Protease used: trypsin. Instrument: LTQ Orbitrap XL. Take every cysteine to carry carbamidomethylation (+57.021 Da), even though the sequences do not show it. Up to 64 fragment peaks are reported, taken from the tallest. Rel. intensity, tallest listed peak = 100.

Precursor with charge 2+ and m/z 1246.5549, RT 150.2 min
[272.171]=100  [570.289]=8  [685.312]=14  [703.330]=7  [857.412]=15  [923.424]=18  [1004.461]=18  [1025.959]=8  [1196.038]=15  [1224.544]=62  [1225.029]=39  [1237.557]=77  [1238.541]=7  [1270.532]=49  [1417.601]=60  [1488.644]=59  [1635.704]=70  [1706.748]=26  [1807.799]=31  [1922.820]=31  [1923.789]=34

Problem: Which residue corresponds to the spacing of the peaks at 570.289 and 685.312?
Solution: They sit 115.023 apart, and that matches aspartate (D) (residue mass 115.027).

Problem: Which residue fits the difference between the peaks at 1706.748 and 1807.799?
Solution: Gap 101.051: threonine (T), residue mass 101.048.

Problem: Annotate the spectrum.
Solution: 272.17: y2+, 1237.56: p-H2O++, 1635.70: y15+, 1417.60: y13+, 1488.64: y14+, 1270.53: y12+, 1922.82: y18+, 1807.80: y17+, 1706.75: y16+, 1004.46: b9+, 923.42: y9+, 857.41: b8+, 1196.04: y22++, 685.31: b6+, 570.29: b5+, 1025.96: y19++, 703.33: y7+

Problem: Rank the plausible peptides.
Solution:
1) TPQDKDTAFAFSMEGYSGSAEPR | secure, 99%

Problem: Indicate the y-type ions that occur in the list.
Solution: y2, y7, y9, y12, y13, y14, y15, y16, y17, y18, y19 and y22.

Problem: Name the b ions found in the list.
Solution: b5, b6, b8 and b9.

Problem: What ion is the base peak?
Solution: m/z 272.171 corresponds to y2+, i.e. the last 2 residues (PR), charge 1+.

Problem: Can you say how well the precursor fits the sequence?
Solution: Compared with the calculated m/z (1246.5554), the error amounts to -0.4 ppm.